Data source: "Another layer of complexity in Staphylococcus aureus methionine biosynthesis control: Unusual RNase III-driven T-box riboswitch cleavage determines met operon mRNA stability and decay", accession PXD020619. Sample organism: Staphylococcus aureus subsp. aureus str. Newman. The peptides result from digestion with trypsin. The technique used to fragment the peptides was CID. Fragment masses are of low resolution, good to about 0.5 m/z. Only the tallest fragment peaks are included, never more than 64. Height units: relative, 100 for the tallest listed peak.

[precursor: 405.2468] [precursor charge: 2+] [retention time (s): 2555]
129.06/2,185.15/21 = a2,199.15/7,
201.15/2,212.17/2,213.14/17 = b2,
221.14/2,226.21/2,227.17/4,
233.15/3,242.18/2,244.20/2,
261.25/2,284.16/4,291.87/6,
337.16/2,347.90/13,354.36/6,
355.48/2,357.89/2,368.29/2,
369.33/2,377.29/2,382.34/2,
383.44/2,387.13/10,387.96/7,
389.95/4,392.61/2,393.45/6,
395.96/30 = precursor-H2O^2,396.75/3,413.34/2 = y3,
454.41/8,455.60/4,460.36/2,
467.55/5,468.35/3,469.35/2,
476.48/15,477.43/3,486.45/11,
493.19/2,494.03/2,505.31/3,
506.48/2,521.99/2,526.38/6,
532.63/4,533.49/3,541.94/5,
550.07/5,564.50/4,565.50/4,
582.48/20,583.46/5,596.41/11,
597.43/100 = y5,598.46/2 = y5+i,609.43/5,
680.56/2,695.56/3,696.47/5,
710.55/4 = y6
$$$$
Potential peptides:
1. VIALEEK[Label:13C(6)15N(2)], probability 95%
Modifications: a heavy SILAC label on K7; Chemical formula: C30[13C]6H64N6[15N]2O12; Mass error: +0.6 ppm; Share of listed intensity explained: 41%; Source protein: Protein translocase subunit SecA 1 (secA1, A6QF62); Organism: Staphylococcus aureus; Residues the ladder does not order: A3-L4, E5-K7